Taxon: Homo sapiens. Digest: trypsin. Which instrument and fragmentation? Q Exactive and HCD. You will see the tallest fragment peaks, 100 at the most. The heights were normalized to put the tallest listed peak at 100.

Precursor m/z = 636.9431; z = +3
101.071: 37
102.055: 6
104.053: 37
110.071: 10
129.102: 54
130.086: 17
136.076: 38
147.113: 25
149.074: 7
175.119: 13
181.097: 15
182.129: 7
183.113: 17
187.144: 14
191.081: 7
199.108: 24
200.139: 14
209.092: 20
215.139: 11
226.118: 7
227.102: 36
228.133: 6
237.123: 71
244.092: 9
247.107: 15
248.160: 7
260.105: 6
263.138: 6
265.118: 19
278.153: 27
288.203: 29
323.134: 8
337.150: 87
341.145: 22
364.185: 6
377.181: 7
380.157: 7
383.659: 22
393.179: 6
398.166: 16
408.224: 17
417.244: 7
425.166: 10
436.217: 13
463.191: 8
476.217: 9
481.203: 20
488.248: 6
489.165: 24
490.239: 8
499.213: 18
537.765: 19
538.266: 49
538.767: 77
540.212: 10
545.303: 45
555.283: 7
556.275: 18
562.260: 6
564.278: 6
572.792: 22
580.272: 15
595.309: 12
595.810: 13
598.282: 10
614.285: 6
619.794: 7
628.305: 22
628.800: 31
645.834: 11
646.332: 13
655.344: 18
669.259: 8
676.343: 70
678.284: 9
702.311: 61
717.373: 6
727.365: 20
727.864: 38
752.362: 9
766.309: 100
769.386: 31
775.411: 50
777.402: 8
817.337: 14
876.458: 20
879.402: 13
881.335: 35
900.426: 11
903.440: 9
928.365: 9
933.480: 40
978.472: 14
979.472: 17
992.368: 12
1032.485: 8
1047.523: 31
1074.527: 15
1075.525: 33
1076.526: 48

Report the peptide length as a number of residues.
The peptide has 15 residues.

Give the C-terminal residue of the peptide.
It is lysine (K).

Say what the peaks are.
147.113 y1; 278.153 y2; 393.179 y3; 540.212 y4; 669.259 y5; 766.309 y6; 383.659 y6²⁺; 881.335 y7; 265.118 b2; 556.275 b4; 655.344 b5; 769.386 b6; 900.426 b7; 129.102 y1-H2O; 130.086 y1-NH3; 476.217 y4-CH4SO; 702.311 y6-CH4SO; 817.337 y7-CH4SO; 992.368 y8-NH3; 247.107 b2-H2O; 538.266 b4-H2O; 752.362 b6-NH3; 237.123 a2; 341.145 int(QDP); 377.181 int(YVN); 489.165 int(DPEM[Oxidation]); 101.071 imm Q; 102.055 imm E; 104.053 imm M; 136.076 imm Y

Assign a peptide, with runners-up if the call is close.
TYKYVNMQDPEM[Oxidation]DMK
Estimated confidence: 98%
Next best: none in contention

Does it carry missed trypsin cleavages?
Missed cleavage count: 1; located after K3.

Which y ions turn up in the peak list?
y1, y2, y3, y4, y5, y6 and y7.